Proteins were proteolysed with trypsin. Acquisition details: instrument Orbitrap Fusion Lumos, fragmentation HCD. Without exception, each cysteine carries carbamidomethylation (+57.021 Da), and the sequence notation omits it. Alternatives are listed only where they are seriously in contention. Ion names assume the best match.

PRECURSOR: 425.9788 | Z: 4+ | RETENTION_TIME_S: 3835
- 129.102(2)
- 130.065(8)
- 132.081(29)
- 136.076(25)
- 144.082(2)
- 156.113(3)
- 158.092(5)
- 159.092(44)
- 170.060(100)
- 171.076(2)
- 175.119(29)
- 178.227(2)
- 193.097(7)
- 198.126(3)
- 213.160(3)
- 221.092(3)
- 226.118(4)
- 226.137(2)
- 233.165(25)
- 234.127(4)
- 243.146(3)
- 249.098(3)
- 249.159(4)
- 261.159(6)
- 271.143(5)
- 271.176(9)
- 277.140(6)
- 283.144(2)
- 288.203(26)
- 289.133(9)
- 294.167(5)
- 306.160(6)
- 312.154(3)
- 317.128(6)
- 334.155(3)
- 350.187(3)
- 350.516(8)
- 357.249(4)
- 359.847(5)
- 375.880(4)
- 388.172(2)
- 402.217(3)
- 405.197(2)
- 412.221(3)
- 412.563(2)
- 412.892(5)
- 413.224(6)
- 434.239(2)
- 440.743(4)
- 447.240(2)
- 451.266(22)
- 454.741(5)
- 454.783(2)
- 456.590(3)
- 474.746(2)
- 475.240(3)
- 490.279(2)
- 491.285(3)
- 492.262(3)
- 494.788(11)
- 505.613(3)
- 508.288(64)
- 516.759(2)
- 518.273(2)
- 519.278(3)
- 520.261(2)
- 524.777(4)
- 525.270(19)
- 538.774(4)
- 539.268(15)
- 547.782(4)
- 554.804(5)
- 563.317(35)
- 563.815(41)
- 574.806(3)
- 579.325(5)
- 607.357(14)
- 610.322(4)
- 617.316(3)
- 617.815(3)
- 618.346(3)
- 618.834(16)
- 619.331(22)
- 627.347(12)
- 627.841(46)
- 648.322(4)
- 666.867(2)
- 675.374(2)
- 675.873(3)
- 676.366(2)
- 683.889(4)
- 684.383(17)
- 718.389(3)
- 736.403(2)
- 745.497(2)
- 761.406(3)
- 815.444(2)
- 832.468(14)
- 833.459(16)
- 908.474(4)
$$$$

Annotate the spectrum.
508.288 = y4 | 627.841 = y10++ | 159.092 = immonium W | 563.815 = y9++ isotope | 563.317 = y9++ | 175.119 = y1 | 288.203 = y2 | 136.076 = immonium Y | 233.165 = internal-FL-CO | 619.331 = y10-NH3++ | 451.266 = y3 | 684.383 = y11++ | 539.268 = b8-NH3++ | 832.468 = y7 | 607.357 = y5 | 494.788 = y8++ | 271.176 = y2-NH3 | 193.097 = internal-GY-CO | 306.160 = a2 | 261.159 = internal-FL | 294.167 = internal-HR | 554.804 = y9-NH3++ | 158.092 = y1-NH3 | 375.880 = y9+++ | 538.774 = b8-H2O++ | 226.118 = internal-PQ | 547.782 = b8++ | 675.873 = y11-NH3++ | 334.155 = b2 | 718.389 = y6-NH3 | 519.278 = internal-HRPQ | 475.240 = b7-NH3++ | 505.613 = y12+++ | 617.815 = b10-NH3++ isotope | 456.590 = y11+++ | 617.316 = b10-NH3++ | 221.092 = internal-GY | 490.279 = y4-H2O | 474.746 = b7-H2O++ | 520.261 = internal-Q(deam)HRP | 226.137 = y3++ | 447.240 = b3 | 434.239 = y3-NH3 | 815.444 = y7-NH3

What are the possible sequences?
- WFLQ(deam)HRPQVGYIR (fairly high, 95%)

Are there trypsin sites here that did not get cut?
Zero.

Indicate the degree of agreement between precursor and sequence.
Against the calculated m/z of 425.9810, the error is -5.0 ppm.

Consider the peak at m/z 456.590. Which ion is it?
The peak at m/z 456.590 is assigned to y11+++, which represents the last 11 residues (LQHRPQVGYIR), charge 3+.